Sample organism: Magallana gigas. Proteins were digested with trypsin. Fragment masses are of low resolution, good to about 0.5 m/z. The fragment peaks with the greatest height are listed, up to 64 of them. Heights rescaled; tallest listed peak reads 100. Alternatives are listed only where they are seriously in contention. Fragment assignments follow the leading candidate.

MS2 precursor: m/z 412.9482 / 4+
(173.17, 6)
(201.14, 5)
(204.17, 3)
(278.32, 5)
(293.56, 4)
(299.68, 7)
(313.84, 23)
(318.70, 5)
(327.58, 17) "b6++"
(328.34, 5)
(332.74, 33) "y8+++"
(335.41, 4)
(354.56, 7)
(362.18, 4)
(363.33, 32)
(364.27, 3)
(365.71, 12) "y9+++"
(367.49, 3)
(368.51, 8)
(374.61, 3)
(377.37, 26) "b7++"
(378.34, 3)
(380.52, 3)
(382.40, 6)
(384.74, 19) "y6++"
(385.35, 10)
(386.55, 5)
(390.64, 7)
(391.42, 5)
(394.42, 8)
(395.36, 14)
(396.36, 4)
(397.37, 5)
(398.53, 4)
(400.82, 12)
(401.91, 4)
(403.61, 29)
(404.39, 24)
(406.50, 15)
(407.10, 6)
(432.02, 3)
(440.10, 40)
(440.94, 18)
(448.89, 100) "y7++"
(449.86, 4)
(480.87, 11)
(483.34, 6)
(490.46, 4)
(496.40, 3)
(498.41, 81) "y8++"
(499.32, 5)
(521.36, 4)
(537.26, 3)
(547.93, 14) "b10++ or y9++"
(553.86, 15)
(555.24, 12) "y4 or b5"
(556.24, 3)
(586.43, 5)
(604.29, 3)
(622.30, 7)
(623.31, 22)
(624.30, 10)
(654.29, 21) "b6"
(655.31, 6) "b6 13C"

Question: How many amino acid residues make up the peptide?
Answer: A total of 14 residues.

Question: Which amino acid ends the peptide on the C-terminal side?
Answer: The residue is arginine (R).

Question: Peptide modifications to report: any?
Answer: Nope.

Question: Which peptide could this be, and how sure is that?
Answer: SNHSEVVQVNEHNR, probability 95%

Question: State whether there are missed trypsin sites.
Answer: There are none.

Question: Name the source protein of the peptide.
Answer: 28S ribosomal protein S9, mitochondrial (A0A8W8JAP3), residues 214 to 227; the same sequence is also encoded elsewhere (other genes: 3).